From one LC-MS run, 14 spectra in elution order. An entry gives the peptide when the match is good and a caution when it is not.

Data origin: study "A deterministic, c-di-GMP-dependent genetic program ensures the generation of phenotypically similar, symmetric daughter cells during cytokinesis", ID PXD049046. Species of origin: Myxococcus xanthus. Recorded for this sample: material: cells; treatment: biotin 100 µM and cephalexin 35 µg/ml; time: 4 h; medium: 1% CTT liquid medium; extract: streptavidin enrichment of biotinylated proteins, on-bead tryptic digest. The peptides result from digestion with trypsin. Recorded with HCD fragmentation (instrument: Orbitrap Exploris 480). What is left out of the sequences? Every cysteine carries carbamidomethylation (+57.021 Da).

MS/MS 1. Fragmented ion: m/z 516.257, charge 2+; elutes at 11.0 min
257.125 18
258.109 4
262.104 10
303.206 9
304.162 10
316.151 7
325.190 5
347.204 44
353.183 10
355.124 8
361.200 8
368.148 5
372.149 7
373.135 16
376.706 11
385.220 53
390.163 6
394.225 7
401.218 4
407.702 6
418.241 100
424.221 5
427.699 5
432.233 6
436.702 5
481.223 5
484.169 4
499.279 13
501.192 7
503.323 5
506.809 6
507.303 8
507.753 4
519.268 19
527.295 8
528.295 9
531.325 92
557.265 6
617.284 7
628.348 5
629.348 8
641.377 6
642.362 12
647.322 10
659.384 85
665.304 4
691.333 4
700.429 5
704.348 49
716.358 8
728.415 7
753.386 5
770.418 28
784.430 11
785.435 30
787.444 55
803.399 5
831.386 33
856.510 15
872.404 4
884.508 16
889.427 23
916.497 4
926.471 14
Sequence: N(+0.98)EQQLATAR [confident]
Mods: deamidation on N1 | Chemical formula: C41H70N14O17 | Monoisotopic mass: 1030.5043 Da | Observed mass: 1030.499 Da
Labelled peaks: 257.125 is internal QQ; 258.109 is internal EQ; 347.204 is y3; 355.124 is b3-H2O; 373.135 is b3; 385.220 is y7-H2O²⁺; 394.225 is y7²⁺; 401.218 is y4-NH3; 418.241 is y4; 484.169 is b4-NH3; 501.192 is b4; 531.325 is y5; 641.377 is y6-H2O; 642.362 is y6-NH3; 659.384 is y6; 770.418 is y7-NH3; 787.444 is y7

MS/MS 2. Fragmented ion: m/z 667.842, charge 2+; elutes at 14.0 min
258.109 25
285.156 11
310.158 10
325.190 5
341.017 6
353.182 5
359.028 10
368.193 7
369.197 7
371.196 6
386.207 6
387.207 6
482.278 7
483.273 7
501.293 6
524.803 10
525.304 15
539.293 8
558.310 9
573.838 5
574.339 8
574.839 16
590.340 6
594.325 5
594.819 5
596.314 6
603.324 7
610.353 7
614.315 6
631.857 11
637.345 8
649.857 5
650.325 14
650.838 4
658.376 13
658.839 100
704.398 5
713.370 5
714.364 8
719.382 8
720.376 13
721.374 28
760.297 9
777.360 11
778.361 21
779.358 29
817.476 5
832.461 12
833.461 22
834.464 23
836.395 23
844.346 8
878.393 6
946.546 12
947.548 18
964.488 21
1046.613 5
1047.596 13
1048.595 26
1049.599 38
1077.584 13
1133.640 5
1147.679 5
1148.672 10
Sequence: EQIKDYGK(+226.08)K [fairly confident]
Mods: biotinylation on K8 | Chemical formula: C59H95N15O18S | Monoisotopic mass: 1333.6700 Da | Source protein: ATP synthase subunit alpha (atpA, Q07405) | Protein's organism: Myxococcus xanthus | Observed mass: 1333.669 Da
Labelled peaks: 258.109 is b2; 353.182 is b3-H2O; 371.196 is b3; 483.273 is y2-H2O; 501.293 is y2; 539.293 is y7²⁺; 558.310 is y3; 594.325 is y8-H2O²⁺; 594.819 is y8-NH3²⁺; 596.314 is b5-H2O; 603.324 is y8²⁺; 614.315 is b5; 658.839 is p-H2O²⁺; 721.374 is y4; 836.395 is y5; 964.488 is y6; 1077.584 is y7

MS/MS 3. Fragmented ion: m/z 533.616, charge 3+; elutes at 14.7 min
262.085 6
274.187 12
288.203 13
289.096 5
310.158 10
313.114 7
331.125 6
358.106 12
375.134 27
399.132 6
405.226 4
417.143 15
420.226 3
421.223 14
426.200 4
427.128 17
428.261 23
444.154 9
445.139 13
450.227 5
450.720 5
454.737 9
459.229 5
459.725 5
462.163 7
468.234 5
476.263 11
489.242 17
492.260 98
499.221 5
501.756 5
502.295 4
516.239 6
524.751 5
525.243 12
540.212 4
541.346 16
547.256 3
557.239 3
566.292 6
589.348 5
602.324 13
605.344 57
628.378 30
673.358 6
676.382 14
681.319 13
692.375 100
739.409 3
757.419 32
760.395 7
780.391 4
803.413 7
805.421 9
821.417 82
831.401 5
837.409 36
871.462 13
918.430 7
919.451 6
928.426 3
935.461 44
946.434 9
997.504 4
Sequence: K(+226.08)VQEKSAINEAR [doubtful]
Observed mass: 1597.826 Da
Labelled peaks: 420.226 is b5²⁺; 454.737 is b6-H2O²⁺; 489.242 is y4; 602.324 is y5; 673.358 is y6; 760.395 is y7; 871.462 is y8-NH3; 997.504 is b7

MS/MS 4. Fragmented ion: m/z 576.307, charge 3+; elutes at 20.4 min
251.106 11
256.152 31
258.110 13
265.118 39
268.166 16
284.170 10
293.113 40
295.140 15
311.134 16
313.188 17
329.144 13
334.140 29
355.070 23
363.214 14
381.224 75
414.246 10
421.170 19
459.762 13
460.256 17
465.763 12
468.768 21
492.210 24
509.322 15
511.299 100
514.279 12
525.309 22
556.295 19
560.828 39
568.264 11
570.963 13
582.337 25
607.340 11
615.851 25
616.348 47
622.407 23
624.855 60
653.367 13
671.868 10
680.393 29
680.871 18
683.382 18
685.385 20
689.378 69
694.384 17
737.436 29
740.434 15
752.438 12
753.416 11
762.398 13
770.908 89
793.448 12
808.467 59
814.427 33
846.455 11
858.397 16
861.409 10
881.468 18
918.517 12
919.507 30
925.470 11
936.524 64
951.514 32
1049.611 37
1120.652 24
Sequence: APVAASVGVEYTAPAAPR [fairly confident]
Mods: none | Chemical formula: C77H123N21O24 | Monoisotopic mass: 1725.9050 Da | Source protein: Biotin carboxyl carrier protein of acetyl-CoA carboxylase (accB, A0A7Y4IGU8) | Protein's organism: Myxococcus xanthus | Observed mass: 1725.899 Da
Labelled peaks: 256.152 is y5²⁺; 268.166 is b3; 414.246 is y4; 511.299 is y5; 582.337 is y6; 653.367 is b8; 683.382 is y7; 752.438 is b9; 770.908 is y16-H2O²⁺; 846.455 is y8; 881.468 is b10

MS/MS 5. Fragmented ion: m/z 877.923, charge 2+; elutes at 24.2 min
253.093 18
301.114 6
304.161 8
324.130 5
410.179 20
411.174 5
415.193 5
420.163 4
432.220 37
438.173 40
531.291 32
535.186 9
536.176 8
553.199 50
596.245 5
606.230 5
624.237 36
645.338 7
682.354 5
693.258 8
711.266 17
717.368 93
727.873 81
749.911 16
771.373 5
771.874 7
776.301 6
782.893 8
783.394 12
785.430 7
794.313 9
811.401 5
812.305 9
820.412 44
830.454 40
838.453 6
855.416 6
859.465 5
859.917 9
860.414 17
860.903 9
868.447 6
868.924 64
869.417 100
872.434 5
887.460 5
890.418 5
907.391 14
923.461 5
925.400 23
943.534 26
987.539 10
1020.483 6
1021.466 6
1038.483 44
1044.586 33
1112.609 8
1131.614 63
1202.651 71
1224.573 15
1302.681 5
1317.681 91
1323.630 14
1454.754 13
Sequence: N(+0.98)GQHDASTLIWVQER [confident]
Mods: deamidation on N1 | Chemical formula: C75H115N23O26 | Monoisotopic mass: 1753.8384 Da | Observed mass: 1753.831 Da
Labelled peaks: 253.093 is internal HD; 301.114 is b3; 304.161 is y2; 324.130 is internal HDA; 410.179 is a4; 415.193 is y3-NH3; 420.163 is b4-H2O; 432.220 is y3; 438.173 is b4; 531.291 is y4; 535.186 is b5-H2O; 536.176 is b5-NH3; 553.199 is b5; 596.245 is a6; 606.230 is b6-H2O; 624.237 is b6; 693.258 is b7-H2O; 711.266 is b7; 717.368 is y5; 727.873 is y12²⁺; 782.893 is y13-H2O²⁺; 783.394 is y13-NH3²⁺; 794.313 is b8-H2O; 811.401 is y14-H2O²⁺; 820.412 is y14²⁺; 830.454 is y6; 868.924 is p-H2O²⁺; 869.417 is p-NH3²⁺; 907.391 is b9-H2O; 925.400 is b9; 943.534 is y7; 1020.483 is b10-H2O; 1021.466 is b10-NH3; 1038.483 is b10; 1044.586 is y8; 1131.614 is y9; 1202.651 is y10; 1224.573 is b11; 1317.681 is y11; 1323.630 is b12

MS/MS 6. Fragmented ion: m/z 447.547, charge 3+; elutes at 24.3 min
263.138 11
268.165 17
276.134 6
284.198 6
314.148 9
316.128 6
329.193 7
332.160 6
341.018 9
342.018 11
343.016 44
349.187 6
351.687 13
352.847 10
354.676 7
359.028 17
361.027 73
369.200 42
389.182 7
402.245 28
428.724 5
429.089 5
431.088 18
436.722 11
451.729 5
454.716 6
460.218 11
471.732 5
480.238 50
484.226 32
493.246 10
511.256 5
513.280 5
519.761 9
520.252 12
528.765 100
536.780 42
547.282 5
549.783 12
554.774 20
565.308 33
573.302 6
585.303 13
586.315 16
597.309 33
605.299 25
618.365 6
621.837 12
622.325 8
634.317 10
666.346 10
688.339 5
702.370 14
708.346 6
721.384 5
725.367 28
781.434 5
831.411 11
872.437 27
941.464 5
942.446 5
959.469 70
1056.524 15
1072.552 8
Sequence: MTSLPEFPSPGR, carrying a sodium ion in place of a proton (+21.982 Da) at an undetermined site [tentative]
Observed mass: 1339.619 Da
Labelled peaks: 329.193 is y3; 454.716 is y8²⁺; 511.256 is y9²⁺; 513.280 is y5; 554.774 is y10²⁺; 605.299 is y11²⁺

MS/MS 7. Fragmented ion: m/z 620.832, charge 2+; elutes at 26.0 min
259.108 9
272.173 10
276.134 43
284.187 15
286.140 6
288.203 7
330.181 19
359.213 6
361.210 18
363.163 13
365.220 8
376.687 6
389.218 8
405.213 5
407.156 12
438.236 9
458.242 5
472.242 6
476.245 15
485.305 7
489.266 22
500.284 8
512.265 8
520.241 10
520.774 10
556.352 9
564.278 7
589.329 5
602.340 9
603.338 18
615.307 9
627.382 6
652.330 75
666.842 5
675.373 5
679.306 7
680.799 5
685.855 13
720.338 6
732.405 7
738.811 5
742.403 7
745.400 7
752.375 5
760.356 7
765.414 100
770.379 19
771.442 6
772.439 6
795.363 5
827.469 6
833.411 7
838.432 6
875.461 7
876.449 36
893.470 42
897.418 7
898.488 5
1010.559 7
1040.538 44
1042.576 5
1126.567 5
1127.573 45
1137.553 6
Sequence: LSFQLYQDVK [confident]
Mods: none | Chemical formula: C58H89N13O17 | Monoisotopic mass: 1239.6499 Da | Observed mass: 1239.649 Da
Labelled peaks: 276.134 is internal FQ; 330.181 is b3-H2O; 361.210 is y3; 363.163 is internal SFQ; 389.218 is internal FQL; 405.213 is internal QLY; 407.156 is internal YQD; 438.236 is y7-H2O²⁺; 458.242 is b4-H2O; 472.242 is y4-NH3; 476.245 is b4; 489.266 is y4; 512.265 is y8-NH3²⁺; 520.241 is internal LYQD; 520.774 is y8²⁺; 589.329 is b5; 652.330 is y5; 765.414 is y6; 875.461 is y7-H2O; 876.449 is y7-NH3; 893.470 is y7; 1040.538 is y8; 1127.573 is y9

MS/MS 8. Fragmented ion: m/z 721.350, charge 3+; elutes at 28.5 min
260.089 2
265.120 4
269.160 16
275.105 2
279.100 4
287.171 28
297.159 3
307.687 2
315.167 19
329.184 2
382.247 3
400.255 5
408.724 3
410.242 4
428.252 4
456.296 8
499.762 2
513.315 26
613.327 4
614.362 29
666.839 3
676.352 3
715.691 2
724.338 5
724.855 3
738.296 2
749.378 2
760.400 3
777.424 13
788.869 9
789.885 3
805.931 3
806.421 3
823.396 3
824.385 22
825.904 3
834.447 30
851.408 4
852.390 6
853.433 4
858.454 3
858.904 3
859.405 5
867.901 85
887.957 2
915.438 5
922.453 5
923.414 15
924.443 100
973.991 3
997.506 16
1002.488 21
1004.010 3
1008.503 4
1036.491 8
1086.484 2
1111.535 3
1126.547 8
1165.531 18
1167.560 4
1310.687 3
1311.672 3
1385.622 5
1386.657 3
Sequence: GTGVISAEDAIEYGYTGPALR plus a sodium ion in place of a proton (+21.982 Da), site not determined [fairly confident]
Source protein: NADH-quinone oxidoreductase subunit D (nuoD, Q1D8S7) | Protein's organism: Myxococcus xanthus | Observed mass: 2161.028 Da
Labelled peaks: 265.120 is internal YT; 287.171 is a4; 297.159 is b4-H2O; 307.687 is y6²⁺; 315.167 is b4; 400.255 is a5; 408.724 is y8-H2O²⁺; 410.242 is b5-H2O; 428.252 is b5; 456.296 is y4; 513.315 is y5; 614.362 is y6; 724.338 is y13²⁺; 760.400 is y7-NH3; 777.424 is y7; 788.869 is y14²⁺; 824.385 is y15²⁺; 834.447 is y8; 858.904 is y16-H2O²⁺; 859.405 is y16-H2O²⁺ M+1; 867.901 is y16²⁺; 915.438 is y17-H2O²⁺; 923.414 is b10; 924.443 is y17²⁺; 973.991 is y18²⁺; 997.506 is y9; 1002.488 is y19²⁺; 1008.503 is a11; 1036.491 is b11; 1126.547 is y10; 1165.531 is b12; 1310.687 is y12; 1385.622 is b14

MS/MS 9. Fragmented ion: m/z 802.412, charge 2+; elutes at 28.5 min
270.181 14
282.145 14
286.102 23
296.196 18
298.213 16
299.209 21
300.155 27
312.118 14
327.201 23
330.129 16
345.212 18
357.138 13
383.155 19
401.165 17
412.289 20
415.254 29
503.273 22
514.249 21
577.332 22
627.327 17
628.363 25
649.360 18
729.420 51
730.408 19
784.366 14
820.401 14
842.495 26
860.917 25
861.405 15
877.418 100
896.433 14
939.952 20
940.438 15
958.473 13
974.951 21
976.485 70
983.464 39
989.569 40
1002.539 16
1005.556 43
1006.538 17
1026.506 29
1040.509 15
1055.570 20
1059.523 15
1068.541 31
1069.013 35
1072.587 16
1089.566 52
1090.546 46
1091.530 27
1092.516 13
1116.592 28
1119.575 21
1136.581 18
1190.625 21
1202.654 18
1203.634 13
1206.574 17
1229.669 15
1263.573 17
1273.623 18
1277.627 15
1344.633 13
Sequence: EEAALLVGTWTGEAR picked at isotope +1 [fairly confident]
Mods: none | Chemical formula: C70H111N19O24 | Monoisotopic mass: 1601.8049 Da | Observed mass: 1602.809 Da (M+1 peak)
Labelled peaks: 270.181 is internal LVG; 298.213 is internal ALL; 312.118 is b3-H2O; 330.129 is b3; 383.155 is b4-H2O; 401.165 is b4; 514.249 is b5; 627.327 is b6; 820.401 is y7; 877.418 is y8; 958.473 is y9-H2O; 976.485 is y9; 1089.566 is y10; 1202.654 is y11

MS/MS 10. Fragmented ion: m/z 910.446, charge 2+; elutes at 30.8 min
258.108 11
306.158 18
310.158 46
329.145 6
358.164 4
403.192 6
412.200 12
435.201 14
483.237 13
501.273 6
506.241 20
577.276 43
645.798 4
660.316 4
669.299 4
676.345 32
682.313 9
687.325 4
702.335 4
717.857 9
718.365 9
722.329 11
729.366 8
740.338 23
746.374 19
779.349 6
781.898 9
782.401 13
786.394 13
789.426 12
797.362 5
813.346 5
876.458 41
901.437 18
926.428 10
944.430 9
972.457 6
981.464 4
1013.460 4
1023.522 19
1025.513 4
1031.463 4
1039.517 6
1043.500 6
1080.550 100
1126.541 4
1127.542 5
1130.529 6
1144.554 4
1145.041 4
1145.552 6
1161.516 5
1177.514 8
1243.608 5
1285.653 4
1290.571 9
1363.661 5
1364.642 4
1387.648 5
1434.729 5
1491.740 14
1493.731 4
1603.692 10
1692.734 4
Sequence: AGEAGK(+226.08)GFSIVAAEMR [fairly confident]
Mods: biotinylation on K6 | Chemical formula: C78H126N22O24S2 | Monoisotopic mass: 1818.8757 Da | Observed mass: 1818.877 Da
Labelled peaks: 258.108 is b3; 306.158 is y2; 329.145 is b4; 412.200 is internal GK(+226.08); 435.201 is y3; 483.237 is internal AGK(+226.08); 506.241 is y4; 577.276 is y5; 676.345 is y6; 717.857 is y11²⁺; 718.365 is y11²⁺ M+1; 722.329 is b6-H2O; 740.338 is b6; 746.374 is y12²⁺; 779.349 is b7-H2O; 781.898 is y13²⁺; 782.401 is y13²⁺ M+1; 789.426 is y7; 797.362 is b7; 876.458 is y8; 901.437 is p-H2O²⁺; 926.428 is b8-H2O; 944.430 is b8; 1013.460 is b9-H2O; 1023.522 is y9; 1031.463 is b9; 1080.550 is y10; 1126.541 is b10-H2O; 1127.542 is b10-H2O M+1; 1144.554 is b10; 1243.608 is b11; 1434.729 is y11; 1491.740 is y12

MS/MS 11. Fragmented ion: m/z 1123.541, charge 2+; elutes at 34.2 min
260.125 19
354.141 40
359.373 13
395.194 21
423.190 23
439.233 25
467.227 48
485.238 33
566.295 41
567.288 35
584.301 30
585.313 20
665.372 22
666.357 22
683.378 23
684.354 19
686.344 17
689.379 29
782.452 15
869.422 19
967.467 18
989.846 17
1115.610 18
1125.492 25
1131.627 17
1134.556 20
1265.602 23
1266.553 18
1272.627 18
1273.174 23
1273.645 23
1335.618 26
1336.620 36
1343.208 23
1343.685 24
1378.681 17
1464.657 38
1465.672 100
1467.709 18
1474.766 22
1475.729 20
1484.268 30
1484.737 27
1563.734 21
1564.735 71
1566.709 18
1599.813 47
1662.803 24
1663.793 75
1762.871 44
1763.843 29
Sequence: EGQGLVVVEAMKM(+15.99)ENELK(+226.08) [doubtful]
Observed mass: 2245.067 Da
Labelled peaks: 354.141 is b4-H2O; 467.227 is b5-H2O; 485.238 is b5; 566.295 is b6-H2O; 665.372 is b7-H2O; 666.357 is b7-NH3; 683.378 is b7; 686.344 is b13-NH3²⁺; 782.452 is b8; 1335.618 is y9; 1336.620 is y9 M+1; 1464.657 is y10; 1563.734 is y11; 1662.803 is y12

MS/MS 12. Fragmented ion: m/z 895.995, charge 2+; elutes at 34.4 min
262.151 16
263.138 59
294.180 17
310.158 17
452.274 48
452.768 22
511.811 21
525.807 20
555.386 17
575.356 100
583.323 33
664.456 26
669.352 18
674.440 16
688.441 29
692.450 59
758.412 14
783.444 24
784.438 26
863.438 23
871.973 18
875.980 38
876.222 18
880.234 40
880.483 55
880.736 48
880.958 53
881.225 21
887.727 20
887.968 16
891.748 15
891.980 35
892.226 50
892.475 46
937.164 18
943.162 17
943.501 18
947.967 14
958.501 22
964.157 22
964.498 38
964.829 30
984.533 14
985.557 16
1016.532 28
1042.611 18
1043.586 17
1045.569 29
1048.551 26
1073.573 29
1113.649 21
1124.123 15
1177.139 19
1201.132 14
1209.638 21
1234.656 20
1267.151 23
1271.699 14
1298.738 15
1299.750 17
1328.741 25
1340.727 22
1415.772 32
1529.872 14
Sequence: VYLSGGTAK(+226.08)IPALFK [fairly confident]
Mods: biotinylation on K9 | Chemical formula: C85H135N19O21S | Monoisotopic mass: 1789.9801 Da | Observed mass: 1789.975 Da
Labelled peaks: 263.138 is b2; 294.180 is y2; 575.356 is y5; 688.441 is y6; 1042.611 is y7; 1113.649 is y8; 1328.741 is y11; 1415.772 is y12

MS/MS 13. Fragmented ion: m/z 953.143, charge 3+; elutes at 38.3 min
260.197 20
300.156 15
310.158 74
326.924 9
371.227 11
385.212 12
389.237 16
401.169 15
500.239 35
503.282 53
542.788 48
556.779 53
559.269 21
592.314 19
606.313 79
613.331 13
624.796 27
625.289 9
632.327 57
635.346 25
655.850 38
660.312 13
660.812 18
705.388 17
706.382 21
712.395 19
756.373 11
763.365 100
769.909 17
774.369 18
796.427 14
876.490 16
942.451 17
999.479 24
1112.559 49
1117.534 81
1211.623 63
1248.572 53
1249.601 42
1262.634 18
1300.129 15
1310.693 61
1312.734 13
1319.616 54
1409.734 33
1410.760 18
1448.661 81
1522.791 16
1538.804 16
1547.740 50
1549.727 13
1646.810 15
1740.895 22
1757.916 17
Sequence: VGDEVKEGQGLVVVEAMK(+226.08)MENELK [fairly confident]
Mods: biotinylation on K18 | Chemical formula: C122H205N31O41S3 | Monoisotopic mass: 2856.4071 Da | Source protein: Acetyl-CoA carboxylase biotin carboxyl carrier protein subunit (BHS09_05700, A0AAE6FWP3) | Protein's organism: Myxococcus xanthus | Observed mass: 2856.407 Da
Labelled peaks: 260.197 is y2; 300.156 is internal VEA; 371.227 is y3-H2O; 389.237 is y3; 401.169 is b4; 500.239 is b5; 503.282 is y4; 556.779 is b11²⁺; 559.269 is y7²⁺; 606.313 is b12²⁺; 624.796 is y8²⁺; 632.327 is y5; 655.850 is b13²⁺; 660.312 is y9²⁺; 660.812 is y9²⁺ M+1; 705.388 is b14²⁺; 763.365 is y6; 769.909 is b15²⁺; 774.369 is y11²⁺; 796.427 is b16-H2O²⁺; 942.451 is b9; 999.479 is b10; 1112.559 is b11; 1117.534 is y7; 1211.623 is b12; 1248.572 is y8; 1310.693 is b13; 1319.616 is y9; 1448.661 is y10; 1538.804 is b15; 1547.740 is y11; 1646.810 is y12; 1740.895 is b17

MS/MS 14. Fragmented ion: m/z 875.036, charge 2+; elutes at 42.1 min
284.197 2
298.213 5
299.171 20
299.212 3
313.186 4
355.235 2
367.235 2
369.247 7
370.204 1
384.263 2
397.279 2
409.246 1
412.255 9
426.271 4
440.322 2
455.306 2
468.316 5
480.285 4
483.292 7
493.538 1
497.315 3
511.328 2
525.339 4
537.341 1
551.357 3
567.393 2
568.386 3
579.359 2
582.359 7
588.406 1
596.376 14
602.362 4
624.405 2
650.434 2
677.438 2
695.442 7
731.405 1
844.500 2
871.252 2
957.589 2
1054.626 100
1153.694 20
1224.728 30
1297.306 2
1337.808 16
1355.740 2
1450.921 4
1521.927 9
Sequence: VQALLAVPILEASGLVR [confident]
Mods: none | Chemical formula: C80H141N21O22 | Monoisotopic mass: 1748.0560 Da | Observed mass: 1748.057 Da
Labelled peaks: 284.197 is internal LAV; 298.213 is internal ALL; 299.171 is b3; 313.186 is internal QAL; 369.247 is internal ALLA; 384.263 is a4; 397.279 is internal LLAV; 412.255 is b4; 426.271 is internal QALL; 525.339 is b5; 596.376 is b6; 602.362 is y6; 677.438 is b7-H2O; 695.442 is b7; 731.405 is y7; 1054.626 is y10; 1153.694 is y11; 1224.728 is y12; 1337.808 is y13; 1521.927 is y15